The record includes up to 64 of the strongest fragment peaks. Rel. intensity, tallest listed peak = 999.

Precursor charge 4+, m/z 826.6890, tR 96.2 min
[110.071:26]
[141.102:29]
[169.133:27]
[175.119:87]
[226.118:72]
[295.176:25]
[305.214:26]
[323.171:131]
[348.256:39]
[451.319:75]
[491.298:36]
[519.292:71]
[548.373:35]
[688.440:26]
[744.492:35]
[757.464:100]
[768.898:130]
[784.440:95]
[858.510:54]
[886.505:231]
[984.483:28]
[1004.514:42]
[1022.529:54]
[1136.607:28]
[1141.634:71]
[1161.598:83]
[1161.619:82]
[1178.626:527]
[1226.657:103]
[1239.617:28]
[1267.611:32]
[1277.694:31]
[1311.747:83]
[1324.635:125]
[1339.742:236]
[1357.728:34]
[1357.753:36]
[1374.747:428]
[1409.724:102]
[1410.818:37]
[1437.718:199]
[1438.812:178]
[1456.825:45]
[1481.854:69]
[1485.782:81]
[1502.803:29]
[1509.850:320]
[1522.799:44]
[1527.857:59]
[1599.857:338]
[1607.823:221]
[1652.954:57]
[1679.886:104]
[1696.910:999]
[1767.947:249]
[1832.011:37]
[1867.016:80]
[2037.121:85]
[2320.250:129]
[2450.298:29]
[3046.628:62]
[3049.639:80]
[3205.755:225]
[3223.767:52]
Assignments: 175.12 (y1 +R) | 784.44 (y7) | 1178.63 (y11) | 1277.69 (y12 +V) | 1374.75 (y13 +P) | 1502.80 (y14 +Q) | 1599.86 (y15 +P) | 1696.91 (y16 +P) | 1767.95 (y17 +A) | 1867.02 (y18 +V) | 2037.12 (y20 +GL) | 688.44 (b3 +[+304.2071]-RLN) | 984.48 (b5 +S[+79.9663]E) | 1267.61 (b7 +PW) | 1324.64 (b8 +G) | 1437.72 (b9 +L) | 768.90 (b10^2+ +V) | 1607.82 (b11 +A) | 1161.60 (y11-NH3) | 1357.73 (y13-NH3) | 1485.78 (y14-NH3) | 1679.89 (y16-NH3) | 757.46 (b4-H3PO4) | 886.51 (b5-H3PO4) | 1226.66 (b8-H3PO4) | 1339.74 (b9-H3PO4) | 1438.81 (b10-H3PO4) | 1509.85 (b11-H3PO4) | 1832.01 (b14-H3PO4) | 1239.62 (a7) | 1409.72 (a9) | 226.12 (internal-PQ) | 323.17 (internal-PPQ) | 519.29 (internal-PPQPV) | 305.21 (tag ion)
Best match: [+304.2071]-RLNS[+79.9663]EPWGLVAPPQPVPPAEGRPGLER (confidence 99%)
Mods: a TMTpro tag on the N-terminus and phosphorylation on S4 | Chemical formula: C139[13C]7H233N40[15N]2O43P | Calculated mass: 3302.7250 Da | Mass error: +0.6 ppm | Intensity explained: 77% | Cleavages seen: 14 of 26 | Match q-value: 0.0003 | Protein: Ankyrin repeat domain-containing protein 34A (Ankrd34a, Q5BJT1) | Protein positions: 243-269 | Observed mass: 3302.727 Da | Residues the ladder does not order: R1-N3, S4-E5, P6-W7, P17-E20, G21-E26

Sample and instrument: The sample derives from Rattus norvegicus. The proteins had been digested by trypsin. Measurements were performed with Q Exactive HF as the instrument.